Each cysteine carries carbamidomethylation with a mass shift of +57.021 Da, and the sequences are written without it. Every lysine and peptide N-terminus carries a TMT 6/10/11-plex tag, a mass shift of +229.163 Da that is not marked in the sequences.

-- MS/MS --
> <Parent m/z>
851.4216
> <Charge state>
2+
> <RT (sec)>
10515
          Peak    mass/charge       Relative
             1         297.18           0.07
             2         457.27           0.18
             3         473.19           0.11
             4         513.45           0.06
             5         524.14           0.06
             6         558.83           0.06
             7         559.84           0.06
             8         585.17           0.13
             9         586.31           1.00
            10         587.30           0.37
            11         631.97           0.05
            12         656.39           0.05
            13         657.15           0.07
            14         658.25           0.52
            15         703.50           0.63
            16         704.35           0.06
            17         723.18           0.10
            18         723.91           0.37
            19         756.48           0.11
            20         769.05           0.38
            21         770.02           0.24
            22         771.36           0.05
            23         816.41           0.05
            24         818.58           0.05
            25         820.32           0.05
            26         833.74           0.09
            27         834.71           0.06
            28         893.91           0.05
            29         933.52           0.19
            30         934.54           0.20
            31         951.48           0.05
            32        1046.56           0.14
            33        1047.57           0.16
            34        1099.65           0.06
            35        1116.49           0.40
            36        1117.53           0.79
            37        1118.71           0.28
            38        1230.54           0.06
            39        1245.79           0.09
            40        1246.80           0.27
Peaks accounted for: 297.18 -> y2, 457.27 -> y3, 585.17 -> y4, 656.39 -> y5, 769.05 -> y6, 1116.49 -> y9, 473.19 -> b2, 586.31 -> b3, 933.52 -> b6, 1046.56 -> b7, 1117.53 -> b8, 1245.79 -> b9, 1099.65 -> b8-H2O, 587.30 -> b3 iso1, 770.02 -> y6 iso1, 1118.71 -> b8 iso1
What it could be:
1) GWIPSYLAQCMF (prob. 0.99)
Modifications: only the fixed ones
Molecular formula: C77[13C]4H117N16[15N]O19S2
Precursor error: +1.7 ppm
Bonds covered: 7 of 11
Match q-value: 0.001
Protein match: Coatomer subunit gamma (PAPYR_2264, A0ABQ8UPY7)
Location: 297-308
Taxon: Paratrimastix pyriformis
Precursor neutral mass: 1700.829 Da
Cleavage: one end was not made by the enzyme

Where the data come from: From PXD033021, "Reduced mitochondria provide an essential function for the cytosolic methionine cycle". The sample was sourced from Paratrimastix pyriformis. The sample: material: cells; tmt channels: differential centrifugation subcellular fractions (LOPIT). The enzyme used for digestion was trypsin. Instrument used: Orbitrap Fusion. Fragmentation used: CID. MS2 resolution: low (0.5 m/z tolerance).